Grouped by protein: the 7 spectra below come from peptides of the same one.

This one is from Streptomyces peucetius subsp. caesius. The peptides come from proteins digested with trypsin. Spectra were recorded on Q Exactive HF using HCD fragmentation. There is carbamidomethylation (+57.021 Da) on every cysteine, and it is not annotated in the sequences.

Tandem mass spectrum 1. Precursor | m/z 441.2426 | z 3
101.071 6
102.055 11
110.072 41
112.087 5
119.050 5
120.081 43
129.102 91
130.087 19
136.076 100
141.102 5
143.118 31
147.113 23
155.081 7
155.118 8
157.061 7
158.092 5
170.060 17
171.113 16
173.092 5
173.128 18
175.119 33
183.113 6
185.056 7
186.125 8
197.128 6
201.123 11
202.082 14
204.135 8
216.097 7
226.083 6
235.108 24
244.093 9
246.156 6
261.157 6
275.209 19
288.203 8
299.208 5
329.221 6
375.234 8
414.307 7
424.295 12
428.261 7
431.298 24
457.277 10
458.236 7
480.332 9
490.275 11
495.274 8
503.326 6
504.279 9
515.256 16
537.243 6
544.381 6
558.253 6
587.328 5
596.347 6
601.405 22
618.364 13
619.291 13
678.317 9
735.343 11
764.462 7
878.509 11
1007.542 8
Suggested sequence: LSNENYGIGVKK
Confidence: secure, 99%
Labelled peaks: y1 147.113, y2 275.209, y4 431.298, y5 544.381, y6 601.405, y7 764.462, y8 878.509, y9 1007.542, y9++ 504.279, b2 201.123, b5 558.253, y1-H2O 129.102, y1-NH3 130.087, y9-H2O++ 495.274, b2-H2O 183.113, a2 173.128, imm. E 102.055, imm. Y 136.076

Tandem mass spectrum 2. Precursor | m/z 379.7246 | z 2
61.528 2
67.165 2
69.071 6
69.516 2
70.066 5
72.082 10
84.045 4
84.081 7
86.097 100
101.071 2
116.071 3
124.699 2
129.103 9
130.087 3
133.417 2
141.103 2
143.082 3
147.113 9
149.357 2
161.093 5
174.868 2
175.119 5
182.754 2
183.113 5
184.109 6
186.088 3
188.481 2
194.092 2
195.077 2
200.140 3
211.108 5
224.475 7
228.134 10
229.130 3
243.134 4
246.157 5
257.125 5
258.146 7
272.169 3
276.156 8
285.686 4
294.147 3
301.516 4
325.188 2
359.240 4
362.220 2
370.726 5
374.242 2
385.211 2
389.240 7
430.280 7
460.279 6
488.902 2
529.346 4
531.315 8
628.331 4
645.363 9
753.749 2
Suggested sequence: INAALEK
Confidence: secure, 99%
Labelled peaks: y1 147.113, y2 276.156, y3 389.240, y4 460.279, y5 531.315, y6 645.363, b2 228.134, y1-H2O 129.103, y1-NH3 130.087, y2-H2O 258.146, y6-NH3 628.331, b2-NH3 211.108, a2 200.140, AA internal 143.082, NA internal 186.088, LE internal 243.134, NAA internal 257.125, AALE internal 385.211, imm. E-H2O 84.045, imm. K-NH3 84.081, imm. L/I 86.097

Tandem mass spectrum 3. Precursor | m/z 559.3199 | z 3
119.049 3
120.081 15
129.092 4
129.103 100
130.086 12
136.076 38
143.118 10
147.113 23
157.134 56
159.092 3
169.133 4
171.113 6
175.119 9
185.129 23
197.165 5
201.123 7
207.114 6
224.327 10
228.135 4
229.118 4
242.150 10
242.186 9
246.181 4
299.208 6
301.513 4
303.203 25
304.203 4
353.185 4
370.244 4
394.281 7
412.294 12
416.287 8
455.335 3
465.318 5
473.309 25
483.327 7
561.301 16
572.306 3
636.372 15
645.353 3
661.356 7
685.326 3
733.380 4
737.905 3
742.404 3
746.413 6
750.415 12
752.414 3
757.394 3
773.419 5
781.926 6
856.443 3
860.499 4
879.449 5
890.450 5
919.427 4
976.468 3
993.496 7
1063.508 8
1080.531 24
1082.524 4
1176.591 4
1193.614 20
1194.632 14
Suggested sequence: LAGLKLSNENYGIGVK
Confidence: secure, 99%
Labelled peaks: y1 147.113, y2 246.181, y3 303.203, y4 416.287, y5 473.309, y6 636.372, y7 750.415, y8 879.449, y9 993.496, y10 1080.531, y11 1193.614, y12++ 661.356, y14++ 746.413, y15++ 781.926, b2 185.129, b3 242.150, b5 483.327, y1-H2O 129.103, y1-NH3 130.086, y9-NH3 976.468, y10-NH3 1063.508, y11-NH3 1176.591, y14-NH3++ 737.905, y15-NH3++ 773.419, b5-H2O 465.318, a2 157.134, a5 455.335, GL-CO internal 143.118, GL internal 171.113, LS internal 201.123, GIG internal 228.135, LK internal 242.186, GLK internal 299.208, AGLK internal 370.244, GLKL internal 412.294, imm. Y 136.076

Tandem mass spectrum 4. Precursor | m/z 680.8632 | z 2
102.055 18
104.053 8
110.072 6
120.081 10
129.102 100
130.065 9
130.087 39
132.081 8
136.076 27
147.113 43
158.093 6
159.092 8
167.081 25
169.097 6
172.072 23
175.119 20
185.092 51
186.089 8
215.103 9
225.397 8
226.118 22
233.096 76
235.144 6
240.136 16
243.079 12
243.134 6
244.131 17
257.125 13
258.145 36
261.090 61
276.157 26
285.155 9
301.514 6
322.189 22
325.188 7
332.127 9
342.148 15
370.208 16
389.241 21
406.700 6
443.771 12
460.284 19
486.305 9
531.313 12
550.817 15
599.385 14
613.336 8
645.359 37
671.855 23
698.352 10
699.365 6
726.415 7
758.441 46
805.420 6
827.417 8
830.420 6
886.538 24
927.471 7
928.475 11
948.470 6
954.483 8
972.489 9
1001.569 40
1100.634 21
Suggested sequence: EMVDKINAALEK
Confidence: secure, 99%
Labelled peaks: y1 147.113, y2 276.157, y3 389.241, y4 460.284, y5 531.313, y6 645.359, y7 758.441, y8 886.538, y8++ 443.771, y9 1001.569, y10 1100.634, y10++ 550.817, b2 261.090, b7 830.420, b9 972.489, y1-H2O 129.102, y1-NH3 130.087, y2-H2O 258.145, b2-H2O 243.079, b3-H2O 342.148, b6-H2O 698.352, b7-H2O++ 406.700, b9-H2O 954.483, a1 102.055, a2 233.096, precursor-H2O++ 671.855, NA-CO internal 158.093, NA internal 186.089, VD internal 215.103, LE internal 243.134, DK internal 244.131, NAA internal 257.125, INAA internal 370.208, imm. M 104.053

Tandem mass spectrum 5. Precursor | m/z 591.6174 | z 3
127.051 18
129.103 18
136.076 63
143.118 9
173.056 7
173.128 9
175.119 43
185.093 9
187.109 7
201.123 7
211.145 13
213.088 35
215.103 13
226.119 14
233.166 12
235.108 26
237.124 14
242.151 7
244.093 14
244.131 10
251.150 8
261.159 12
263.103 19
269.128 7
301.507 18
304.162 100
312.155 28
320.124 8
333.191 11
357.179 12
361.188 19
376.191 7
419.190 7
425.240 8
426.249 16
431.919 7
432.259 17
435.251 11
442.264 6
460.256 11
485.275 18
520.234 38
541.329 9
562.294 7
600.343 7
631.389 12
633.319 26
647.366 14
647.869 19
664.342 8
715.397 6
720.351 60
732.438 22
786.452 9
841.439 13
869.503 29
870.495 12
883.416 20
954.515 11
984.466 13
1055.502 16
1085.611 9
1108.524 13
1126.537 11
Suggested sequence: GDVDFIAATYSITDER
Confidence: secure, 99%
Labelled peaks: y1 175.119, y2 304.162, y3 419.190, y4 520.234, y5 633.319, y6 720.351, y7 883.416, y8 984.466, y9 1055.502, y10 1126.537, b2 173.056, y10-H2O 1108.524, a3 244.131, imm. Y 136.076
Further peaks fit a co-eluting peptide: GGELLKDAGLLPDVLHTSLQKR [z=4] - b3 244.093, b4 357.179, y5 631.389, y6 732.438, b9 841.439

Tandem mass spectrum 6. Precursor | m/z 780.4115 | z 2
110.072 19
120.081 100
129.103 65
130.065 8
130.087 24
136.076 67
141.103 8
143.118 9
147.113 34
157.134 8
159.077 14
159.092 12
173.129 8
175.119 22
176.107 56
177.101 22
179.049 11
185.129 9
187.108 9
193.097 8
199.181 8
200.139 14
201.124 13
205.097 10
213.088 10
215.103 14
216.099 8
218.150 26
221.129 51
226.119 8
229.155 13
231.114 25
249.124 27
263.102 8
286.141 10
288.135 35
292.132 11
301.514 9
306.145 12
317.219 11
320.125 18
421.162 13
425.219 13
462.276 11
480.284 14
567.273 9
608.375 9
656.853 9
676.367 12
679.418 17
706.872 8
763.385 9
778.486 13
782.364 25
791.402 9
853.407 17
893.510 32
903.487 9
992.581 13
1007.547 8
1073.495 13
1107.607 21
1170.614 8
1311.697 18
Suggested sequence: FTGFDVDVAKYVAK
Confidence: secure, 99%
Labelled peaks: y1 147.113, y2 218.150, y3 317.219, y4 480.284, y5 608.375, y6 679.418, y7 778.486, y8 893.510, y9 992.581, y10 1107.607, y12 1311.697, y13++ 706.872, b2 249.124, b3 306.145, y1-H2O 129.103, y1-NH3 130.087, y2-H2O 200.139, y2-NH3 201.124, b2-H2O 231.114, b3-H2O 288.135, a2 221.129, TG internal 159.077, GF-CO internal 177.101, DV-CO internal 187.108, GF internal 205.097, DV internal 215.103, FD internal 263.102, DVA internal 286.141, GFD internal 320.125, imm. F 120.081, imm. Y 136.076

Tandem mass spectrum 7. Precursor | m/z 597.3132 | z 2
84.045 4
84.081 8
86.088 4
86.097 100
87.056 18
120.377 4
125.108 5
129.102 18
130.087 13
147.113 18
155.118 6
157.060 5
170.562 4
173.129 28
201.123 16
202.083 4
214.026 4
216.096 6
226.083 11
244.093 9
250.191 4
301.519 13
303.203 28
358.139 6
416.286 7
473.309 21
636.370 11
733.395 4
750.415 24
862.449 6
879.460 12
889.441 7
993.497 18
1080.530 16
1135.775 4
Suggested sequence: LSNENYGIGVK
Confidence: secure, 99%
Labelled peaks: y1 147.113, y3 303.203, y4 416.286, y5 473.309, y6 636.370, y7 750.415, y8 879.460, y9 993.497, y10 1080.530, b2 201.123, y1-H2O 129.102, y1-NH3 130.087, y7-NH3 733.395, a2 173.129, SN internal 202.083, NE-CO internal 216.096, NE-H2O internal 226.083, NE internal 244.093, imm. E-H2O 84.045, imm. K-NH3 84.081, imm. L/I 86.097, imm. N 87.056

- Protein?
  Glutamate ABC transporter substrate-binding protein (OGH68_27325, A0ABY6ICR7).

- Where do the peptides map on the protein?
  FTGFDVDVAKYVAK (61-74), GDVDFIAATYSITDER (100-115), LAGLKLSNENYGIGVK (216-231), LSNENYGIGVK (221-231), LSNENYGIGVKK (221-232), EMVDKINAALEK (236-247), INAALEK (241-247).

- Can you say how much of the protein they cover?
  They account for 59 of the protein's 280 residues (21%).